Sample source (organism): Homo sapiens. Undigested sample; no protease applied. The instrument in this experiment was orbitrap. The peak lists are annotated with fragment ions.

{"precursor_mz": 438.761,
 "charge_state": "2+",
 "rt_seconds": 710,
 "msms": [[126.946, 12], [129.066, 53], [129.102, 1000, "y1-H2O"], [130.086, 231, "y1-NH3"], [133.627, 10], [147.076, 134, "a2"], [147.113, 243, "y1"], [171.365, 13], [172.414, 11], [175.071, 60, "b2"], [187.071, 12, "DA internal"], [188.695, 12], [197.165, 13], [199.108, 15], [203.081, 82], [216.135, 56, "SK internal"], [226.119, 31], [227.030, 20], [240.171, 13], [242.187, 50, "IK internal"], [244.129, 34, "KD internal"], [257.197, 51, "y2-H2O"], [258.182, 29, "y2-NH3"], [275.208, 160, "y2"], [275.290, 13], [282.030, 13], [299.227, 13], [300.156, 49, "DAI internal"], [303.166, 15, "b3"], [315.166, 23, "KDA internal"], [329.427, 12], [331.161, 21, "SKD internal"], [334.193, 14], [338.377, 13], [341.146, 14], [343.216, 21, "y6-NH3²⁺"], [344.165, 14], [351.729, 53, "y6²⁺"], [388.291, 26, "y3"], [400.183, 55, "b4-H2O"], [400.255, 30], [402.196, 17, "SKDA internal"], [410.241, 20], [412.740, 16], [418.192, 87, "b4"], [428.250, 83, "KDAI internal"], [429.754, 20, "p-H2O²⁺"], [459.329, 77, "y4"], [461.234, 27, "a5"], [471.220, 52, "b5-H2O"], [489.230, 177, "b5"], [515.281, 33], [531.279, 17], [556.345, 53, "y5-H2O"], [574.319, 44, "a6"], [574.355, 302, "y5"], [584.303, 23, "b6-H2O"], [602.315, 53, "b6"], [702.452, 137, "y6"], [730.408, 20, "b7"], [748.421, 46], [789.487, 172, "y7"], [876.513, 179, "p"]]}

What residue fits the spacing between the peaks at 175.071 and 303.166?
Measured gap 128.095 versus residue mass 128.095: a match to lysine (K).

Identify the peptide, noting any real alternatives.
SSKDAIKK - confident